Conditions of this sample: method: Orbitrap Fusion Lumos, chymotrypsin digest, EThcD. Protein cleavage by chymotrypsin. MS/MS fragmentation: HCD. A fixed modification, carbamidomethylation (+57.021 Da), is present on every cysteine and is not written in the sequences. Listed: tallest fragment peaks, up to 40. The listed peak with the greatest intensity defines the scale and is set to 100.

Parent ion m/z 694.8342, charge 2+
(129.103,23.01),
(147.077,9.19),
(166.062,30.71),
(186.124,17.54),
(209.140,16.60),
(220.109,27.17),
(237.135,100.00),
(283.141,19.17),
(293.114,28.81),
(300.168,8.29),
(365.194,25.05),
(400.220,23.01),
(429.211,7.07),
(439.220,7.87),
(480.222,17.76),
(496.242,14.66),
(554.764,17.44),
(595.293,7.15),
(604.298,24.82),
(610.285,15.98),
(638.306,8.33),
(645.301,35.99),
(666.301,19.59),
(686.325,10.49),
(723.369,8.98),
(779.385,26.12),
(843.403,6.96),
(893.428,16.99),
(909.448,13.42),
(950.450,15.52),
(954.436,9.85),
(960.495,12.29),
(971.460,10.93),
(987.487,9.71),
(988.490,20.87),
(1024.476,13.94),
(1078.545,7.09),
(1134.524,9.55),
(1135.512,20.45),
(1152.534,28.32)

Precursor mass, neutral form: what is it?
Take the m/z, subtract 1.00728, multiply what remains by 2, and you get 1387.654 Da.

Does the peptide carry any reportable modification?
No modification to report.

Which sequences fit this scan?
- VHQDWLNGKEY | 99%

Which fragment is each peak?
mz,ion
186.12,internal GK
209.14,a2
237.14,b2
293.11,y2-H2O
300.17,internal NGK
365.19,b3
429.21,internal NGKE
439.22,y3
480.22,b4
496.24,y4
595.29,b10-H2O++
604.30,b10++
610.29,y5
638.31,a5
645.30,y10++
666.30,b5
686.33,p-NH3++
723.37,y6
779.39,b6
893.43,b7
909.45,y7
950.45,b8
1024.48,y8
1078.55,b9
1134.52,y9-H2O
1135.51,y9-NH3
1152.53,y9

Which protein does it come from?
Immunoglobulin heavy constant gamma 2 (IGHG2, P01859), residues 188 to 198.

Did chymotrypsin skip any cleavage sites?
The enzyme failed to cut after W5 and L6, giving a count of 2.